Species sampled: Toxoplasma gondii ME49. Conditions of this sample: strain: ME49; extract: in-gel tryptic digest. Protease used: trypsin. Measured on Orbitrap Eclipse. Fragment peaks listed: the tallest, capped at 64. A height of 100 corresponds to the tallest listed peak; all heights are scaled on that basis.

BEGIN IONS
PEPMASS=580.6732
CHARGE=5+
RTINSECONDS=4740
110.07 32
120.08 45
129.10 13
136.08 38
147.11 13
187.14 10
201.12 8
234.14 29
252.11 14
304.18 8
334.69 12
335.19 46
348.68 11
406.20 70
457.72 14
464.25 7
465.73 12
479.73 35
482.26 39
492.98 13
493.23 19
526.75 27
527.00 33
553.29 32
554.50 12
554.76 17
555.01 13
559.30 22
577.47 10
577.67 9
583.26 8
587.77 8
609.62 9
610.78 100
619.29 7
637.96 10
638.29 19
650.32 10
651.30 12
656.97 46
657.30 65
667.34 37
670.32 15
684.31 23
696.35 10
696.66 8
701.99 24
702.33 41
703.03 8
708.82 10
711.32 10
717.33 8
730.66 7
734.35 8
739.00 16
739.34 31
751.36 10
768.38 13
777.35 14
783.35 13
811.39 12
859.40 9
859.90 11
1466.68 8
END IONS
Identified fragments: 147.11 y1 +K, 234.14 y2 +S, 335.19 y3 +T, 482.26 y4 +F, 553.29 y5 +A, 667.34 y6 +N, 768.38 y7 +T, 717.33 y13^2, 304.18 b2 +RF, 559.30 b5 +PGT, 348.68 b6^2 +H, 811.39 b7 +D, 406.20 b7^2, 479.73 b8^2 +F, 610.78 b10^2 +FD, 684.31 b11^2 +F, 1466.68 b12 +V, 859.40 b14^2 +HN, 637.96 b16^3 +HG, 656.97 b17^3 +G, 711.32 b18^3 +Y, 129.10 y1-H2O, 464.25 y4-H2O, 650.32 y6-NH3, 751.36 y7-NH3, 457.72 y8-NH3^2, 583.26 y11-NH3^2, 708.82 y13-NH3^2, 252.11 int HN, 110.07 imm(H), 120.08 imm(F), 136.08 imm(Y), 638.29 b16^3 iso1, 657.30 b17^3 iso1, 859.90 b14^2 iso1
Top candidate: RFPGTHDFFDFVHNHGGYTNAFTSK
Certainty: 0.99
Modified residues: none
Elemental formula: C134H179N37O37
Calculated mass: 2898.3263 Da
Explained intensity: 67%
Cleavages seen: 18 of 24
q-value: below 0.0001
Measured neutral mass: 2898.330 Da